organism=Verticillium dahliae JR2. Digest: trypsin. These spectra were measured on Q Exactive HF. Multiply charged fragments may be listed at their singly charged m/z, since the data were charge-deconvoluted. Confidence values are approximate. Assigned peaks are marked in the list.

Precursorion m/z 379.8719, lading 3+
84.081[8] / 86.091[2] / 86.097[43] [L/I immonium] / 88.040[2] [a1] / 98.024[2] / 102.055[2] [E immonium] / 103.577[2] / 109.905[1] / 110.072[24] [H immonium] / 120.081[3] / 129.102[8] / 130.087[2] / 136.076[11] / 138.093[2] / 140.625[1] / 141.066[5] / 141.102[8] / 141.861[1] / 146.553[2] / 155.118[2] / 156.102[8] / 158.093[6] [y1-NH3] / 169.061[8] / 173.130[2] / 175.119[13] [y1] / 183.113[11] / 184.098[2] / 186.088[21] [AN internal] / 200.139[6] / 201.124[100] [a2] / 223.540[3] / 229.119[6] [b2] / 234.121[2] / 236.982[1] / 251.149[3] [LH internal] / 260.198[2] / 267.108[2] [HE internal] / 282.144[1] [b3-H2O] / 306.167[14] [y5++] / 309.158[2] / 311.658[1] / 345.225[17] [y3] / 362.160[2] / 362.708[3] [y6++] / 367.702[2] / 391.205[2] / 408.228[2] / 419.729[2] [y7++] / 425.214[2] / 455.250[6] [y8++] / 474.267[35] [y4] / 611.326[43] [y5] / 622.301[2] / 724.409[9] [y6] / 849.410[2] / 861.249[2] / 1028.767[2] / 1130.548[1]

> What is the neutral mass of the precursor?
Using (m/z − 1.00728) × 3, the mass is 1136.594 Da.

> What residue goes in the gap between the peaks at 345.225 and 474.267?
Measured gap 129.042 versus residue mass 129.043: a match to glutamate (E).

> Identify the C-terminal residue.
Arginine, i.e. R.

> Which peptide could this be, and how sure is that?
DLANLHEGLR 0.99

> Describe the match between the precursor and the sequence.
Using the theoretical m/z of 379.8719, one obtains an error of 0.0 ppm.

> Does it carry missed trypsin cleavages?
No missed cleavages.

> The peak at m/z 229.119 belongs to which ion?
The annotation at m/z 229.119 is b2, which stands for the first 2 residues (DL), charge 1+.

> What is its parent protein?
GrpE protein homolog (BJF96_g454, A0A2J8EMD9), residues 166 to 175.